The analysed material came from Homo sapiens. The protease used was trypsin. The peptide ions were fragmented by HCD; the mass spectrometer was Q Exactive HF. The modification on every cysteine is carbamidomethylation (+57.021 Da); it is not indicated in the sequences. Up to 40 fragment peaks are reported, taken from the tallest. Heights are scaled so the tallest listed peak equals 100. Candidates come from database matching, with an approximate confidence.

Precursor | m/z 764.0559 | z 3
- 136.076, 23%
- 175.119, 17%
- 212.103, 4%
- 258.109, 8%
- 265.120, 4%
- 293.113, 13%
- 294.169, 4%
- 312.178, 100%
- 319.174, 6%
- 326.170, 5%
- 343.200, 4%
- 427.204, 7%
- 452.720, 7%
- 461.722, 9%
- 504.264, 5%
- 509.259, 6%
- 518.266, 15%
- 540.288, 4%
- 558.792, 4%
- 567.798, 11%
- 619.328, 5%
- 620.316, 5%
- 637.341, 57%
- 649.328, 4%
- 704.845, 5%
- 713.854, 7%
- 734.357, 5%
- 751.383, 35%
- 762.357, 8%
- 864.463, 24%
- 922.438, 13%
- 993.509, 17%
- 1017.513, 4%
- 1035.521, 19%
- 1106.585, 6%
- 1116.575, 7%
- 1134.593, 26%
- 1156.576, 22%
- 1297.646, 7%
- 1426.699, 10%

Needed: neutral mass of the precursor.
2289.146 Da, which is the difference m/z − 1.00728 multiplied by 3.

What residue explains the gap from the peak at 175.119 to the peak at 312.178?
Gap of 137.059 observed, consistent with residue mass 137.059 for histidine (H).

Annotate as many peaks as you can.
136.08 = imm Y; 175.12 = y1; 212.10 = int(NP); 258.11 = b3; 265.12 = int(YE-CO); 293.11 = int(YE); 294.17 = y2-H2O; 312.18 = y2; 319.17 = y5^2+; 326.17 = int(PLD); 427.20 = y3; 452.72 = b8-H2O^2+; 461.72 = b8^2+; 509.26 = b9-H2O^2+; 518.27 = b9^2+; 540.29 = y4; 558.79 = b10-H2O^2+; 567.80 = b10^2+; 619.33 = y5-H2O; 620.32 = y5-NH3; 637.34 = y5; 649.33 = b11^2+; 704.85 = b12-H2O^2+; 713.85 = b12^2+; 734.36 = y6-NH3; 751.38 = y6; 864.46 = y7; 922.44 = b8; 993.51 = y8; 1017.51 = b9-H2O; 1035.52 = b9; 1116.58 = b10-H2O; 1134.59 = b10; 1156.58 = y9; 1297.65 = b11; 1426.70 = b12

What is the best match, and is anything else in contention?
#1 EGAIHREELVYELNPLDHR [99%]

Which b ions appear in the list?
b3, b8, b9, b10, b11 and b12.

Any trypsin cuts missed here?
1 left uncut: after R6.

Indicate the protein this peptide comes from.
Complement C4-A (C4A, P0C0L4), residues 936 to 954 (other genes whose proteins hold it: 1).